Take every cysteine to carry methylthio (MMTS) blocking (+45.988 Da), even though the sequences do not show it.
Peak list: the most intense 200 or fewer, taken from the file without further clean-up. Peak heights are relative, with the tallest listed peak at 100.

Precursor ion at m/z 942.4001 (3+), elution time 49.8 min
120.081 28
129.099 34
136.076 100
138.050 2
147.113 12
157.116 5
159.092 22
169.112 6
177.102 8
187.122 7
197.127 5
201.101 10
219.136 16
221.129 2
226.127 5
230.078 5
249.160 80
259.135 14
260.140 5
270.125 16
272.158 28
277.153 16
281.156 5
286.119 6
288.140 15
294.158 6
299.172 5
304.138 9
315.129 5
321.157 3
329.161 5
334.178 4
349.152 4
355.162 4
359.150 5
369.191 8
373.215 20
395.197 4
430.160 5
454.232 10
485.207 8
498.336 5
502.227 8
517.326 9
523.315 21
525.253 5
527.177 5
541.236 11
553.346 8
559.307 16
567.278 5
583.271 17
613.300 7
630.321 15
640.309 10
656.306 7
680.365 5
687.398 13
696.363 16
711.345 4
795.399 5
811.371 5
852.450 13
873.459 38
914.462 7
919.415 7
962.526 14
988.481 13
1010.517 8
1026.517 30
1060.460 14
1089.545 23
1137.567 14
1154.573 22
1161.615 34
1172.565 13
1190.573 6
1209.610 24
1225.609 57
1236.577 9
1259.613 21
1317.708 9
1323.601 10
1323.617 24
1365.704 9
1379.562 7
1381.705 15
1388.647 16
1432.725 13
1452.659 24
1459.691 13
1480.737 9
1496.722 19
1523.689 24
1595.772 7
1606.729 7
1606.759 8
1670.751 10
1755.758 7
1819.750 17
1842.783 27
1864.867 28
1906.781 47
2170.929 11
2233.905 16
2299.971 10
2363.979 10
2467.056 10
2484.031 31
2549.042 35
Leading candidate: YLGGAEDNVSCFAESM[Oxidation]TDGEKWTPR (confidence 0.99)
Mods: oxidation on M16
Elemental formula: C119H177N31O43S3
Monoisotopic mass: 2824.1779 Da
Explained intensity: 45%
Bonds covered: 17 of 24
Interpreted peaks: 136.076 [immonium Y], 249.160 [a2], 1906.781 [y16], 873.459 [y7], 2549.042 [y23], 120.081 [immonium F], 1842.783 [y16-CH4SO], 1452.659 [y12], 1523.689 [y13], 1089.545 [y9], 159.092 [immonium W], 1259.613 [y11-CH4SO], 373.215 [y3], 1819.750 [y15], 277.153 [b2], 559.307 [y4], 1388.647 [y12-CH4SO], 1060.460 [y18++], 1459.691 [y13-CH4SO], 687.398 [y5], 1172.565 [y10-CH4SO], 988.481 [y8], 2170.929 [y19-CH4SO], 1670.751 [y14], 2363.979 [y20], 1323.601 [y11], 2299.971 [y20-CH4SO], 1236.577 [y10], 1606.759 [y14-CH4SO], 1755.758 [y15-CH4SO], 919.415 [b9], 299.172 [LGGA internal], 430.160 [AEDN internal], 315.129 [GGAE internal], 334.178 [b3]

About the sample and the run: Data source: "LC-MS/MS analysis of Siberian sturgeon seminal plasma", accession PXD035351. The sample material stems from Acipenser baerii. Seminal plasma by double centrifugation, 3 kDa concentration; TCEP reduction, MMTS alkylation, trypsin digestion, HLB desalting; Evosep One with C18 column, Orbitrap Exploris 480 DDA HCD, four MS1 ranges (350-600, 600-800, 800-1400, 350-1400 m/z). Recorded for this sample: material: seminal plasma; treatment: LH-RH injection. Enzyme: trypsin. MS instrument: Orbitrap Exploris 480.